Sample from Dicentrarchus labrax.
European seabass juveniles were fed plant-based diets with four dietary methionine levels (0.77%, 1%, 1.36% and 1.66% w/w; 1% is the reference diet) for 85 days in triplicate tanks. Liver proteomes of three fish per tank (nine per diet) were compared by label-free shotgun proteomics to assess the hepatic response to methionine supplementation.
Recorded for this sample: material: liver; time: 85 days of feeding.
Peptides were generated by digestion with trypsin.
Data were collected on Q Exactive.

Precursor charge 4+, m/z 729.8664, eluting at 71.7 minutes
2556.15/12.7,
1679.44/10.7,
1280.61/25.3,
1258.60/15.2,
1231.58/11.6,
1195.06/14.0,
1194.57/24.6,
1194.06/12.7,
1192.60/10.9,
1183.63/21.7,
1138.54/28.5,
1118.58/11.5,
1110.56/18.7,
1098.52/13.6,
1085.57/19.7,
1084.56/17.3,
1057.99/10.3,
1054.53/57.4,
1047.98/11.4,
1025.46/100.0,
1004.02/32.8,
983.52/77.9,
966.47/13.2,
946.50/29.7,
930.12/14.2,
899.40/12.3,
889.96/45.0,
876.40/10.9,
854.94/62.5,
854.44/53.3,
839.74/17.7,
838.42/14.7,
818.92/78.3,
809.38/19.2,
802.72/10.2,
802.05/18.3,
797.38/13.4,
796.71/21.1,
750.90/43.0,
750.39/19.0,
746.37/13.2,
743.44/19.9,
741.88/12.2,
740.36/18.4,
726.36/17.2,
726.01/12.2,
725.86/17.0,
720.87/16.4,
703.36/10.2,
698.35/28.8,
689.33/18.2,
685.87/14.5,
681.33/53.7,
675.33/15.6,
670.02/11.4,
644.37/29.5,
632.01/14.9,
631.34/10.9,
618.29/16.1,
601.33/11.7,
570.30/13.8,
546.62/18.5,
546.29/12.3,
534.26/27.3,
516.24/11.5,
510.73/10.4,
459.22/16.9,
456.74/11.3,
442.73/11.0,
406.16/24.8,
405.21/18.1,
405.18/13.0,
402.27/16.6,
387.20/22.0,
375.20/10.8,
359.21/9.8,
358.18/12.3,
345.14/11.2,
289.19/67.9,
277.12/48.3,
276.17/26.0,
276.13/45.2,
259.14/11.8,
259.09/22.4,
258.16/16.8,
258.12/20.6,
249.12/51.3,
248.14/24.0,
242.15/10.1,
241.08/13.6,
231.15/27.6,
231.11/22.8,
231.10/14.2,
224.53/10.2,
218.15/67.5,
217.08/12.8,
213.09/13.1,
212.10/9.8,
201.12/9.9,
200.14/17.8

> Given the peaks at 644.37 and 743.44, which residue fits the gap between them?
Gap of 99.07 observed, consistent with residue mass 99.07 for valine (V).

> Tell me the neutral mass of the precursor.
2915.436 Da, which is the difference m/z − 1.00728 multiplied by 4.

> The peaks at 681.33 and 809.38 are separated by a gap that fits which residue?
Peak-to-peak difference 128.05; matches glutamine (Q), residue mass 128.06.

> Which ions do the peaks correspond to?
200.14 → y2-18
201.12 → y2-17
217.08 → internal-TD
218.15 → y2
231.10 → internal-EE-28
241.08 → internal-EE-18
242.15 → internal-QL
248.14 → internal-FQ-28
249.12 → internal-FE-28
258.16 → b2-18
259.09 → internal-EE
259.14 → b2-17
276.13 → internal-FQ
276.17 → b2
277.12 → internal-FE
289.19 → y3
345.14 → internal-QTD
387.20 → b3-18
402.27 → y4
405.18 → internal-EFQ
405.21 → b3
406.16 → internal-FEE
516.24 → b13^3+
534.26 → b4
546.29 → y14^3+
546.62 → y14^3+ iso1
631.34 → y17^3+
644.37 → y6
681.33 → b5
685.87 → y12^2+
703.36 → y19^3+
741.88 → y13-17^2+
743.44 → y7
750.39 → y13^2+
809.38 → b6
818.92 → y14^2+
854.44 → y15^2+
854.94 → y15^2+ iso1
889.96 → y16^2+
930.12 → y24^3+
946.50 → y17^2+
1004.02 → y18^2+
1025.46 → b8
1054.53 → y19^2+
1118.58 → y20^2+
1138.54 → b9
1194.06 → b20^2+
1280.61 → b11

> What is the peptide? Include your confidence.
KFEEFQTDLAAHEERVNEVNQLAAK
P(correct): 99%
Other contenders: none in contention